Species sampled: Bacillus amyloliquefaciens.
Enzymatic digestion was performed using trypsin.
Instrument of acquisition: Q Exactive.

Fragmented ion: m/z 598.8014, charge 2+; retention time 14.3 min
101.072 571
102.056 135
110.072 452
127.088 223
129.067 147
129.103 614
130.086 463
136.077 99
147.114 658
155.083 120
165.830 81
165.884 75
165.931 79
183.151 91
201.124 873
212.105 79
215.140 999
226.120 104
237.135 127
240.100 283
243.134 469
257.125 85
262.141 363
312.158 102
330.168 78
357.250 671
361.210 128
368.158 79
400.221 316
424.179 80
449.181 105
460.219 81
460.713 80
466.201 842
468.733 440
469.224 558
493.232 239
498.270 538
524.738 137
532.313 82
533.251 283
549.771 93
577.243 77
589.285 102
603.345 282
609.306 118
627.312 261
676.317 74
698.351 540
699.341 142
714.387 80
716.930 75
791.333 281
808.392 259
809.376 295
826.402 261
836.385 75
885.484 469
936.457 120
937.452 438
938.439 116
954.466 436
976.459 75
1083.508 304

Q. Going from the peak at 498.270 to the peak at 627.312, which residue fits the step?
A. That is a gap of 129.042, so it matches glutamate (E) (residue mass 129.043).

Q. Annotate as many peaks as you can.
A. 101.072 Q immonium, 102.056 E immonium, 110.072 H immonium, 129.103 y1-H2O, 130.086 y1-NH3, 147.114 y1, 215.140 a2, 237.135 HV internal, 243.134 b2, 257.125 QQ internal, 262.141 y2, 361.210 y3, 468.733 y8-H2O++, 469.224 y8-NH3++, 498.270 y4, 533.251 y9-H2O++, 609.306 y5-H2O, 627.312 y5, 698.351 y6, 699.341 b6, 808.392 y7-H2O, 809.376 y7-NH3, 826.402 y7, 836.385 b7, 936.457 y8-H2O, 937.452 y8-NH3, 954.466 y8, 1083.508 y9

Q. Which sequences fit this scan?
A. {"IEQQAEHVDK": 0.99}

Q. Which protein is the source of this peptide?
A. Inosine-5'-monophosphate dehydrogenase (guaB, D1MF29), residues 78 to 87.

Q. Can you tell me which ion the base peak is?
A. Identity of m/z 215.140: a2 - the first 2 residues (IE), charge 1+, minus CO.

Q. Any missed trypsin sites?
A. Missed sites: 0.